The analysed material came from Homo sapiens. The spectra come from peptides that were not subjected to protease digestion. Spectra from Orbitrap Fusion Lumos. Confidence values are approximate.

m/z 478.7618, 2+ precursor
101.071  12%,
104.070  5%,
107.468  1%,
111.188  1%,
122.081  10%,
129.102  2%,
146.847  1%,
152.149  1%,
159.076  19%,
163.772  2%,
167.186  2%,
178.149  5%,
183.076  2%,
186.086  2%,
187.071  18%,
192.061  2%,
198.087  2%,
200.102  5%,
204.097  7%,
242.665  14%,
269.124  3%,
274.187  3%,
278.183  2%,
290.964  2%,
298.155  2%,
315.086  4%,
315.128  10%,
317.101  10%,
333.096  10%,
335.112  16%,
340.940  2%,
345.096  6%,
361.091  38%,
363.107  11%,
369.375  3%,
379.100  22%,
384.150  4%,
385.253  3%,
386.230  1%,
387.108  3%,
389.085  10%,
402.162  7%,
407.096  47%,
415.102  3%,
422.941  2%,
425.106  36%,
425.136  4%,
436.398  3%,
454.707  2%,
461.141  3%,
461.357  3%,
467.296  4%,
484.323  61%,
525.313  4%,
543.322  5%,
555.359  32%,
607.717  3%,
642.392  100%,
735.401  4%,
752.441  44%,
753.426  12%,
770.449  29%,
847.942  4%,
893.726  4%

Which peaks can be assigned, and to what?
274.187 -> y2 | 484.323 -> y4 | 242.665 -> y4^2 | 555.359 -> y5 | 278.183 -> y5^2 | 642.392 -> y6 | 770.449 -> y7 | 187.071 -> b2 | 315.128 -> b3 | 402.162 -> b4 | 467.296 -> y4-NH3 | 752.441 -> y7-H2O | 753.426 -> y7-NH3 | 384.150 -> b4-H2O | 159.076 -> a2 | 200.102 -> int AQ | 101.071 -> Imm-Q

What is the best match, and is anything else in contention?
{"DAQSAPLRV": 0.99}

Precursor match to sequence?
Calculation gives m/z 478.7616, hence an error of +0.4 ppm.

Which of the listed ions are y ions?
y2, y4, y5, y6 and y7.

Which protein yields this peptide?
Beta-lactoglobulin (LGB, P02754, Bos taurus), residues 49 to 57.